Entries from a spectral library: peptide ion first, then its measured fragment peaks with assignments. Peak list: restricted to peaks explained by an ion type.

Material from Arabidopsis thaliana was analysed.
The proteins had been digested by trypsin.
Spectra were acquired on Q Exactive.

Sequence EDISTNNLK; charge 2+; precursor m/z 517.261
* 147.1127 -> 5 = y1+
* 217.0808 -> 9 = a2+
* 227.0648 -> 15 = b2-H2O+
* 245.0756 -> 18 = b2+
* 260.1960 -> 8 = y2+
* 417.1727 -> 12 = int. STNN
* 488.2834 -> 12 = y4+
* 589.3302 -> 26 = y5+
* 659.3279 -> 9 = y6-NH3+
* 676.3624 -> 100 = y6+
* 789.4520 -> 10 = y7+
Confidence: 0.99

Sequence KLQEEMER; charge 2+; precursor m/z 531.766
* 175.1178 -> 9 = y1+
* 224.1750 -> 5 = b2-H2O+
* 242.1849 -> 7 = b2+
* 402.1705 -> 6 = y6-H2O++
* 435.1989 -> 9 = y3+
* 523.2497 -> 29 = precursor-NH3++
* 564.2425 -> 15 = y4+
* 693.2805 -> 29 = y5+
* 803.3339 -> 9 = y6-H2O+
* 804.3188 -> 19 = y6-NH3+
* 821.3403 -> 100 = y6+
* 934.4244 -> 92 = y7+
Confidence: 0.99

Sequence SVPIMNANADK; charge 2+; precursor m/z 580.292
* 147.1121 -> 8 = y1+
* 159.1122 -> 30 = a2+
* 183.1488 -> 47 = int. PI-CO
* 187.1065 -> 9 = b2+
* 211.1433 -> 26 = int. PI
* 262.1363 -> 3 = y2+
* 456.2256 -> 4 = int. PIMN
* 487.2401 -> 100 = y9++
* 518.2560 -> 5 = y5+
* 632.2976 -> 15 = y6+
* 763.3368 -> 95 = y7+
* 876.4206 -> 26 = y8+
* 973.4664 -> 38 = y9+
Confidence: 0.99

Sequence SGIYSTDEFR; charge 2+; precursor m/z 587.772
* 145.0606 -> 3 = b2+
* 158.0919 -> 2 = y1-NH3+
* 175.1187 -> 6 = y1+
* 223.1069 -> 2 = int. YS-CO
* 230.1487 -> 3 = a3+
* 249.1594 -> 5 = int. IY-CO
* 251.1014 -> 3 = int. YS
* 258.1438 -> 18 = b3+
* 277.1523 -> 1 = int. IY
* 305.1606 -> 2 = y2-NH3+
* 322.1865 -> 10 = y2+
* 421.2059 -> 1 = b4+
* 451.2287 -> 10 = y3+
* 459.1981 -> 2 = y7++
* 566.2562 -> 7 = y4+
* 667.3022 -> 20 = y5+
* 736.3190 -> 3 = y6-H2O+
* 754.3331 -> 69 = y6+
* 899.3808 -> 6 = y7-H2O+
* 917.3962 -> 100 = y7+
* 1030.4747 -> 2 = y8+
Confidence: 0.99

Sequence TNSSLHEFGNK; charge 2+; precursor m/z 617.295
* 147.1123 -> 27 = y1+
* 216.0977 -> 41 = b2+
* 357.1735 -> 16 = y6-H2O++
* 372.1485 -> 19 = b4-H2O+
* 465.2432 -> 35 = y4+
* 577.2606 -> 32 = y5-NH3+
* 594.2902 -> 19 = y5+
* 608.2826 -> 100 = precursor-H2O++
* 731.3430 -> 36 = y6+
* 1018.4927 -> 70 = y9+
Confidence: 0.98